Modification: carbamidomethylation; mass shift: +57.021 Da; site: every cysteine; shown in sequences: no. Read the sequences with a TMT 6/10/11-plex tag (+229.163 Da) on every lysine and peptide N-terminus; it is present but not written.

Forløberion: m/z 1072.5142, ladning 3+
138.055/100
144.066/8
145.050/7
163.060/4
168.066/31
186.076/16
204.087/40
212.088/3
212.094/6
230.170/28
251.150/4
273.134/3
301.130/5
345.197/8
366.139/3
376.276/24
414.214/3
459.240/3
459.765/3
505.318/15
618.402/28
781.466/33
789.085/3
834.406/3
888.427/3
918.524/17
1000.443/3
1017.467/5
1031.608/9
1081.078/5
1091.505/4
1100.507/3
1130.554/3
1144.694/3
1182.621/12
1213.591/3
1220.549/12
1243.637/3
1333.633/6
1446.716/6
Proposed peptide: DN[+1054.3700]ATQEEILHYLEK
Certainty: high
Molecular formula: C130[13C]8H221N23[15N]2O61; Theoretical neutral mass: 3214.5169 Da; From protein: Prosaposin (Psap, Q61207); Protein's organism: Mus musculus; Neutral mass: 3214.521 Da; Order not fixed by the main ion series: A3-E6
Assigned peaks:
138.055/100 oxonium HexNAc fragment
144.066/8 oxonium HexNAc fragment
145.050/7 unknown
163.060/4 unknown
168.066/31 oxonium HexNAc-2H2O
186.076/16 oxonium HexNAc-H2O
204.087/40 oxonium HexNAc
212.088/3 unknown
212.094/6 unknown
230.170/28 whole tag
251.150/4 internal-LH
273.134/3 internal-HY-CO
301.130/5 internal-HY
345.197/8 b1
366.139/3 oxonium HexHexNAc
376.276/24 y1
414.214/3 internal-LHY
459.240/3 b2
459.765/3 y5++
505.318/15 y2
618.402/28 y3
781.466/33 y4
789.085/3 unknown
834.406/3 unknown
888.427/3 b6
918.524/17 y5
1000.443/3 b7-NH3
1017.467/5 b7
1031.608/9 y6
1081.078/5 Y0++
1091.505/4 unknown
1100.507/3 unknown
1130.554/3 b8
1144.694/3 y7
1182.621/12 Y1++
1213.591/3 unknown
1220.549/12 unknown
1243.637/3 b9
1333.633/6 unknown
1446.716/6 unknown

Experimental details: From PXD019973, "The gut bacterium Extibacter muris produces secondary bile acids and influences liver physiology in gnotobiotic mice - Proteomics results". Taxon: Mus musculus. Conditions of this sample: material: liver. Digested with trypsin. Source instrument: Q Exactive HF.